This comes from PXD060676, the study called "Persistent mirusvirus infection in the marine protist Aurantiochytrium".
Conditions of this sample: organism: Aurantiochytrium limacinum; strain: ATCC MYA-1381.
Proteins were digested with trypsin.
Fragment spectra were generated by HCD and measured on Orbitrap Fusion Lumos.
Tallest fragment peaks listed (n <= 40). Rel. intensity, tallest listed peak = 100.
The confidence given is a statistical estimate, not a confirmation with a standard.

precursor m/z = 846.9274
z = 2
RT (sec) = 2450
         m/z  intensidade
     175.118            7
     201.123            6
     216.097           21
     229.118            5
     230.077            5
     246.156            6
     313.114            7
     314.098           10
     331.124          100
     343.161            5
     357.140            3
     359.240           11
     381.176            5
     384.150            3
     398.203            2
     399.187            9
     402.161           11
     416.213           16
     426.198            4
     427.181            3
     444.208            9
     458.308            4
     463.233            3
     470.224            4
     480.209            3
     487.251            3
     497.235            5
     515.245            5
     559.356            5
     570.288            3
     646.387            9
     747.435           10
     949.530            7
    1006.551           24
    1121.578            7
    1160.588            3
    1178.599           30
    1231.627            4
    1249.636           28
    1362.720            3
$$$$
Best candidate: TNDIAGDGTTTSTVLAR (prob. 0.99)
Chemical formula: C68H117N21O29 | Matched intensity: 89% | Bonds covered: 14 of 16 | Order not shown by the fragments: T1-N2
Assignments: 175.118 is y1; 246.156 is y2; 359.240 is y3; 458.308 is y4; 559.356 is y5; 646.387 is y6; 747.435 is y7; 949.530 is y9; 1006.551 is y10; 1121.578 is y11; 1178.599 is y12; 1249.636 is y13; 1362.720 is y14; 216.097 is b2; 331.124 is b3; 444.208 is b4; 515.245 is b5; 1160.588 is y12-18; 1231.627 is y13-18; 313.114 is b3-18; 314.098 is b3-17; 426.198 is b4-18; 427.181 is b4-17; 497.235 is b5-18; 416.213 is a4; 487.251 is a5; 201.123 is int. TV; 229.118 is int. DI; 230.077 is int. ND; 343.161 is int. NDI